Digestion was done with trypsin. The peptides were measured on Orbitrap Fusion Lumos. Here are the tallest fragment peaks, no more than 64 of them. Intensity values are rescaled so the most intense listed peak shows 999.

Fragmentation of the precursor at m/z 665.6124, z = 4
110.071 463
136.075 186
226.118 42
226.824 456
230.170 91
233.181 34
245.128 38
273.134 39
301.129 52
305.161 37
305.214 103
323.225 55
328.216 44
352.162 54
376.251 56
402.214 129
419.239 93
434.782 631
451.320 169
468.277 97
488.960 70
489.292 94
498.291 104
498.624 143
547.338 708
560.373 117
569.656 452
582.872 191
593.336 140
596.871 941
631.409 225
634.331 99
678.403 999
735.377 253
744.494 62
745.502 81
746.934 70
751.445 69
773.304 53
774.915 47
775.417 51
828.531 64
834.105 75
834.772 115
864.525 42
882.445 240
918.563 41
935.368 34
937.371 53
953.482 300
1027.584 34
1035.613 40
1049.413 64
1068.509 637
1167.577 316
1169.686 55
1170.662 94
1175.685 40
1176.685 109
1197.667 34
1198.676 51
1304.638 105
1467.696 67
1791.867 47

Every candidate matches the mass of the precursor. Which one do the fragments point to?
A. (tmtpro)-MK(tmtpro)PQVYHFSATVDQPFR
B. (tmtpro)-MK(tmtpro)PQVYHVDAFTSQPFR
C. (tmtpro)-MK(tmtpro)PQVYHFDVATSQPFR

Choice B, (tmtpro)-MK(tmtpro)PQVYHVDAFTSQPFR.

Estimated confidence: 99%
Peaks accounted for: imm H (110.071), imm Y (136.075), PQ internal (226.118), PF internal (245.128), YH-CO internal (273.134), YH internal (301.129), y2-NH3 (305.161), intact tag (305.214), HVD internal (352.162), y3-NH3 (402.214), y3 (419.239), b2^2+ (434.782), b7^3+ (498.291), b7^3+ 13C (498.624), b4^2+ (547.338), b9^3+ (569.656), b10^3+ (593.336), b5^2+ (596.871), y5 (634.331), b6^2+ (678.403), y6 (735.377), b7^2+ (746.934), y7 (882.445), y8 (953.482), y9 (1068.509), y10 (1167.577), y11 (1304.638), y12 (1467.696), y15 (1791.867)